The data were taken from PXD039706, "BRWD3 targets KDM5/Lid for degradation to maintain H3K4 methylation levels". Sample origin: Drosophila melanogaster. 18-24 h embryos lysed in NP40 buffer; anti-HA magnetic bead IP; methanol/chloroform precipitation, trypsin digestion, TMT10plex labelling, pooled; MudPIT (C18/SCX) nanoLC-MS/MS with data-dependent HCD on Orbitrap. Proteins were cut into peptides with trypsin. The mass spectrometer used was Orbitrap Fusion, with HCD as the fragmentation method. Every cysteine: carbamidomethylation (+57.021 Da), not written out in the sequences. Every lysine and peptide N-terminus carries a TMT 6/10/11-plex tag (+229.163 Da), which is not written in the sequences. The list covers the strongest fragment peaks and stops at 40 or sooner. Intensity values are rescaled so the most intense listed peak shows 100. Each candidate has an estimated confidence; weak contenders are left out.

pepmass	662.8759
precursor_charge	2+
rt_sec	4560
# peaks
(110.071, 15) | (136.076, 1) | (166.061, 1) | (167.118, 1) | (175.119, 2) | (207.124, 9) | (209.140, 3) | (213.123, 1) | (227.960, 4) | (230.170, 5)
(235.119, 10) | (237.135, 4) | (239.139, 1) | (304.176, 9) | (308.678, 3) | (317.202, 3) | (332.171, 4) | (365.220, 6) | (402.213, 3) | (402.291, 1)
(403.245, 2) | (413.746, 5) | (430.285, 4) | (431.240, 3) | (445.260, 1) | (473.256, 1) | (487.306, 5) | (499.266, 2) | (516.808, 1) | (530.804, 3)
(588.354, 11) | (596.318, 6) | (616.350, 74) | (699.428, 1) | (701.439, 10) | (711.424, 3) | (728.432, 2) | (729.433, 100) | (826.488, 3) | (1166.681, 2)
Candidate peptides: {"SLGELPPHVF": "almost certain"}
Molecular formula: C60[13C]4H98N13[15N]O16; Mass error: -1.3 ppm; Explained intensity: 86%; Protein match: Myosin heavy chain 95F (jar, Q01989); Protein positions: 119-128; Organism: Drosophila melanogaster; Precursor neutral mass: 1323.737 Da; Order taken from the database: V9-F10
Assignments:
* 110.071 = Imm-H
* 207.124 = internal PH-28
* 209.140 = internal HV-28
* 230.170 = cleaved tag
* 235.119 = internal PH
* 237.135 = internal HV
* 317.202 = b1
* 332.171 = internal PPH
* 402.213 = y3
* 402.291 = a2
* 430.285 = b2
* 431.240 = internal PPHV
* 487.306 = b3
* 499.266 = y4
* 530.804 = b8^2
* 588.354 = a4
* 596.318 = y5
* 616.350 = b4
* 701.439 = a5
* 711.424 = b5-18
* 729.433 = b5
* 826.488 = b6